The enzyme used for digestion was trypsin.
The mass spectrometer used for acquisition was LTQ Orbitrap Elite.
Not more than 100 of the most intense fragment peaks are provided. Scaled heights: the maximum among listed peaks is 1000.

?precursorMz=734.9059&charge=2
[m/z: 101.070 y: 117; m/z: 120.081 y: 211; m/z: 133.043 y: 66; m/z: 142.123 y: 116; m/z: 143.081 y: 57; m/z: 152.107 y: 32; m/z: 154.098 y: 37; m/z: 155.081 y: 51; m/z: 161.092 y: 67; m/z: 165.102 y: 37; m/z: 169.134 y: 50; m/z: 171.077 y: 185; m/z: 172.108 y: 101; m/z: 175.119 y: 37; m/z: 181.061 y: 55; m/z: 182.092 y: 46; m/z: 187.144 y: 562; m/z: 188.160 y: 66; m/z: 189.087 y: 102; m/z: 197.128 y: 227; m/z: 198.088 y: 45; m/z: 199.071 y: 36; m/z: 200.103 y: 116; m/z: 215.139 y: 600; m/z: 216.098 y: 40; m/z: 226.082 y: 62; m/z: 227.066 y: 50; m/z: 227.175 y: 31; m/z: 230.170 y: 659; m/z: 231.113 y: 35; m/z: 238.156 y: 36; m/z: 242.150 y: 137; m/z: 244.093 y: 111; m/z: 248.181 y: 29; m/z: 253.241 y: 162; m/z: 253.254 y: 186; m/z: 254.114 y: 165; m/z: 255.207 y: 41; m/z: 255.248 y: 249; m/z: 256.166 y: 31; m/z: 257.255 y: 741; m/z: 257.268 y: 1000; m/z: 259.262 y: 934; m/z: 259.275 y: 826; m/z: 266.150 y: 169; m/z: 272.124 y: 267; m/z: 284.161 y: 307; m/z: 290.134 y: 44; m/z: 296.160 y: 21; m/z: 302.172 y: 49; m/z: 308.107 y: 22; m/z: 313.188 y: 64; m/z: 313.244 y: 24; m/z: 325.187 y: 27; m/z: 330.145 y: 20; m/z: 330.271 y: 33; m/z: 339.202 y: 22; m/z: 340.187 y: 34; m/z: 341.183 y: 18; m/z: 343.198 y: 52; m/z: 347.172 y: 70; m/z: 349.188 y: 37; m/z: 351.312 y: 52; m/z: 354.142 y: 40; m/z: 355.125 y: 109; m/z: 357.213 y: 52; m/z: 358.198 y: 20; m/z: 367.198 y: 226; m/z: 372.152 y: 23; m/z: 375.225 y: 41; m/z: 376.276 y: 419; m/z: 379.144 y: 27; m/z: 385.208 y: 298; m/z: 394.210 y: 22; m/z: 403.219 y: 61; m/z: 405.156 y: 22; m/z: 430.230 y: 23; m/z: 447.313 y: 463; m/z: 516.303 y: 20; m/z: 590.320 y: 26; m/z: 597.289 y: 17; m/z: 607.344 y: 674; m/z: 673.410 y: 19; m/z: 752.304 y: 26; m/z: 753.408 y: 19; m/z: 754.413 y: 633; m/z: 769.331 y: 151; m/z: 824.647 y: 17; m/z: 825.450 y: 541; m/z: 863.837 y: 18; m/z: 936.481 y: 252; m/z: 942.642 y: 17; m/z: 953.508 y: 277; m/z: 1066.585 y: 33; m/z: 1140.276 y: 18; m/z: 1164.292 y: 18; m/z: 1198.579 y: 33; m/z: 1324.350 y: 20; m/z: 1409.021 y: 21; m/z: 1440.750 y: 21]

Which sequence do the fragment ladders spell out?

Precursor neutral mass is 1467.797 Da (m/z 734.9059, charge state 2+).

With water plus a proton (19.018) as the starting point, the y ladder from the C-terminus reads:
y1 376.276: +357.258 = K(+229.16)
y2 447.313: +71.037 = A
y3 607.344: +160.031 = C(+57.02)
y4 754.413: +147.069 = F
y5 825.450: +71.037 = A
y6 953.508: +128.058 = Q
y7 1066.585: +113.077 = L/I
Intact peptide (MH+) less the final y ion: 402.22 = an open gap

b ions read from the N-terminal end; the starting point is a proton (1.007):
b2 215.139: +214.132 = a gap (could be L/I + T, in either order)
b3 302.172: +87.033 = S
b4 403.219: +101.047 = T
b5 516.303: +113.084 = L/I

That gives [gap 214.132]STLQAFC[Carbamidomethyl]AK[TMT6plex]; these steps do not settle the rest. L is written for L/I.

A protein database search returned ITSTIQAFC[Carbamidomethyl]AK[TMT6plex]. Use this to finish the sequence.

214.132: IT, 214.132 by calculation
Its calculated mass is 1467.796 Da, and the precursor gives 1467.797.

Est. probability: 99%
Peaks accounted for:
607.34 → y_3
230.17 → tag ion
754.41 → y_4
215.14 → b_2
187.14 → a_2
825.45 → y_5
447.31 → y_2
376.28 → y_1
284.16 → b_3-H2O
385.21 → b_4-H2O
953.51 → y_6
272.12 → int. TST-H2O
936.48 → y_6-NH3
197.13 → b_2-H2O
120.08 → imm(F)
101.07 → imm(Q)
347.17 → int. QAF
133.04 → imm(C(cam))
313.19 → int. IQA
403.22 → b_4
343.20 → int. TIQ
302.17 → b_3
290.13 → int. TST
375.23 → a_4
1066.59 → y_7
379.14 → int. AFC[Carbamidomethyl]
325.19 → int. TIQ-H2O
590.32 → y_3-NH3
430.23 → int. STIQ
516.30 → b_5